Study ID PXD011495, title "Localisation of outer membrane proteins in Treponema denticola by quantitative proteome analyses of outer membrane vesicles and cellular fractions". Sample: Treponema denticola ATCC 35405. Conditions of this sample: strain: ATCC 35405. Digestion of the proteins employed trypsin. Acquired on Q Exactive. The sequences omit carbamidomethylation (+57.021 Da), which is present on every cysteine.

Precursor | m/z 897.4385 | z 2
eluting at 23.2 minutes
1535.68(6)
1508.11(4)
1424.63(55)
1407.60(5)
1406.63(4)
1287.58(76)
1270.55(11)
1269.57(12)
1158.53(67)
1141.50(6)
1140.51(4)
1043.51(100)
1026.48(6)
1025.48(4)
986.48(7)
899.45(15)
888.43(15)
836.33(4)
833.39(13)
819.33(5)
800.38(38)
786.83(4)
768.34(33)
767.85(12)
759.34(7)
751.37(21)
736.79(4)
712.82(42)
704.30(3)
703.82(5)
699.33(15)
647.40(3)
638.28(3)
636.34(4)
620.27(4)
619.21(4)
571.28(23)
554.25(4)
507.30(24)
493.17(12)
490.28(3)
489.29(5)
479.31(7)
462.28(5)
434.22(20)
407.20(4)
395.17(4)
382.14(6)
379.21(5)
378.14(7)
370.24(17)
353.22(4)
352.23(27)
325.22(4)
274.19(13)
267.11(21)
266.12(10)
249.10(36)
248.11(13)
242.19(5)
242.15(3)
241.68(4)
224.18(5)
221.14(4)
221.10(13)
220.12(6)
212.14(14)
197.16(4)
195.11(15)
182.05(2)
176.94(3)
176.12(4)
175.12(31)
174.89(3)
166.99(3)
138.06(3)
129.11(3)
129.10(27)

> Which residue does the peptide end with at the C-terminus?
The residue is arginine (R).

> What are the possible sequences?
KLQHEDGSVTQHCVR (confidence 99%)

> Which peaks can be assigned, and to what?
175.12  y1
224.18  b2-H2O
242.15  internal LQ
242.19  b2
249.10  internal HE-H2O
266.12  internal QH
267.11  internal HE
274.19  y2
352.23  b3-H2O
353.22  b3-NH3
370.24  b3
379.21  internal LQH
382.14  internal HED
395.17  internal QHE
434.22  y3
479.31  a4
489.29  b4-H2O
490.28  b4-NH3
507.30  b4
554.25  y4-NH3
571.28  y4
636.34  b5
699.33  y5
703.82  y12-H2O++
704.30  y12-NH3++
712.82  y12++
751.37  b6
767.85  y13-H2O++
768.34  y13-NH3++
800.38  y6
833.39  y14++
888.43  precursor-H2O++
899.45  y7
986.48  y8
1025.48  y9-H2O
1026.48  y9-NH3
1043.51  y9
1140.51  y10-H2O
1141.50  y10-NH3
1158.53  y10
1269.57  y11-H2O
1270.55  y11-NH3
1287.58  y11
1406.63  y12-H2O
1407.60  y12-NH3
1424.63  y12
1535.68  y13-NH3

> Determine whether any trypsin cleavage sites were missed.
1 skipped, after K1.

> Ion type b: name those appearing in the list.
b2, b3, b4, b5 and b6.

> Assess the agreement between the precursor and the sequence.
Calculation gives m/z 897.4392, hence an error of -0.8 ppm.